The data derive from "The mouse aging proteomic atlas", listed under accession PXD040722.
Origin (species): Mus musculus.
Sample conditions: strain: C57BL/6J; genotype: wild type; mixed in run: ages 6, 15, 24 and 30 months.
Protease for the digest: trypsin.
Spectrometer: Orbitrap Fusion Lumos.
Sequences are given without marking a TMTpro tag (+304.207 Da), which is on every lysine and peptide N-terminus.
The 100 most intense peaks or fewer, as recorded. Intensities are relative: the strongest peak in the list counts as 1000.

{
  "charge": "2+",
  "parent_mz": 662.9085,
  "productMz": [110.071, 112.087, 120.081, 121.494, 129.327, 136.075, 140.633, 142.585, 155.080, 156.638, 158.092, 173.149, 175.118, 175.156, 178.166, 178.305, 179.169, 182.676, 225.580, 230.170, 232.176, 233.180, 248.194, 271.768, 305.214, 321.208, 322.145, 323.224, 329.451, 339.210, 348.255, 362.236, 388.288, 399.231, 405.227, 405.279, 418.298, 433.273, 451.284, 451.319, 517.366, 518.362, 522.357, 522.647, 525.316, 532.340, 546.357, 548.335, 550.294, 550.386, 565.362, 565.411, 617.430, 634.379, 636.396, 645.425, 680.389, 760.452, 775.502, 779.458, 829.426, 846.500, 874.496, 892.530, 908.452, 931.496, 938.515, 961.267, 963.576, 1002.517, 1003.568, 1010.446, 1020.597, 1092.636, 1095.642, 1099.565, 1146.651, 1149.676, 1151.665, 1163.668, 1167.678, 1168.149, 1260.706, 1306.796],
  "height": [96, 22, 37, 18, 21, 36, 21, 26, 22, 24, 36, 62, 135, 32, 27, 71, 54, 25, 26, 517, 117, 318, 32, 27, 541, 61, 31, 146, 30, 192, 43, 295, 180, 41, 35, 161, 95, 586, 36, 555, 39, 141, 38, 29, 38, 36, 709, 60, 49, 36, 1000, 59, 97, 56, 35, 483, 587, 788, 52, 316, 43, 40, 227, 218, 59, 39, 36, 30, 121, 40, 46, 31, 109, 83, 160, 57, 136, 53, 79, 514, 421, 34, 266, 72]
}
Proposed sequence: GALVN[+0.9840]NK, probability 99%
Modifications: deamidation on N5 | Molecular formula: C46[13C]14H103N11[15N]4O17 | Calculated mass: 1323.8007 Da | Mass error: +1.3 ppm | Intensity explained: 54% | Bond coverage: 6 of 6 | Protein match: Mitochondrial brown fat uncoupling protein 1 (Ucp1, P12242)
Annotated peaks: 305.214 (tag ion) | 362.236 (b1) | 405.279 (a2) | 433.273 (b2) | 451.319 (y1) | 518.362 (a3) | 546.357 (b3) | 548.335 (y2-NH3) | 565.362 (y2) | 617.430 (a4) | 645.425 (b4) | 680.389 (y3) | 760.452 (b5) | 779.458 (y4) | 846.500 (a6) | 874.496 (b6) | 963.576 (y6)